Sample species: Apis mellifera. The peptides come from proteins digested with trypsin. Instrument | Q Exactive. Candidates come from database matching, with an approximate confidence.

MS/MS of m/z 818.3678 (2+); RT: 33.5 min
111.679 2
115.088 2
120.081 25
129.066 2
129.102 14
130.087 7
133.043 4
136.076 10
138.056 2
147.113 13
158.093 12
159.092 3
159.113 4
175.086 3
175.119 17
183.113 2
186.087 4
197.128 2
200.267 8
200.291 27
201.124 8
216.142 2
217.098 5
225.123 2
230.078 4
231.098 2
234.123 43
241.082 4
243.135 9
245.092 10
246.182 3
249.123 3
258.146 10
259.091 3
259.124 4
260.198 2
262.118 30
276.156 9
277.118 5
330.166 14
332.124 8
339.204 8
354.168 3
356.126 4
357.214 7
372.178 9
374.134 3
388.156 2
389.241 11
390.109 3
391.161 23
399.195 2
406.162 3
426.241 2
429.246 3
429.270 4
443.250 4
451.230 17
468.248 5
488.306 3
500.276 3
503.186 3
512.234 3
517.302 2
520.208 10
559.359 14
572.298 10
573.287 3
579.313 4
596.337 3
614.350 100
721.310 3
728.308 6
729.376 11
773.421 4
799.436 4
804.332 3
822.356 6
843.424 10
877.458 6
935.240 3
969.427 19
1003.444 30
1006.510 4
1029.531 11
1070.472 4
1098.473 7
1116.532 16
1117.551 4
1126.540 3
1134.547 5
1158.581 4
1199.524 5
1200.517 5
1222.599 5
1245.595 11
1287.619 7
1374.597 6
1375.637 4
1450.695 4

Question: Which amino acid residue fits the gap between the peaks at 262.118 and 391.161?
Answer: The spacing comes out at 129.043. That corresponds to glutamate (E), residue mass 129.043.

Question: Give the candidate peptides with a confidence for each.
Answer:
#1 NFEELC(cam)NDPQIEK, 0.99

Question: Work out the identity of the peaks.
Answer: {"147.113": "y1", "276.156": "y2", "389.241": "y3", "517.302": "y4", "614.350": "y5", "729.376": "y6", "843.424": "y7", "1003.444": "y8", "1116.532": "y9", "1245.595": "y10", "1374.597": "y11", "262.118": "b2", "391.161": "b3", "520.208": "b4", "129.102": "y1-18", "130.087": "y1-17", "258.146": "y2-18", "500.276": "y4-17", "596.337": "y5-18", "245.092": "b2-17", "374.134": "b3-17", "503.186": "b4-17", "234.123": "a2", "225.123": "EL-18 internal", "230.078": "ND internal", "231.098": "EE-28 internal", "241.082": "EE-18 internal", "243.135": "EL internal", "249.123": "FE-28 internal", "259.091": "EE internal", "277.118": "FE internal", "339.204": "PQI internal", "354.168": "EEL-18 internal", "372.178": "EEL internal", "390.109": "C(cam)ND internal", "406.162": "FEE internal", "468.248": "PQIE internal", "120.081": "F immonium", "133.043": "C(cam) immonium"}

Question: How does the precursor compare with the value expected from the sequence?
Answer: We calculate m/z 818.3696, so the error is -2.2 ppm.

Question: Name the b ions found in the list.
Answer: b2, b3 and b4.

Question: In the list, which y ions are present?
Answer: y1, y2, y3, y4, y5, y6, y7, y8, y9, y10 and y11.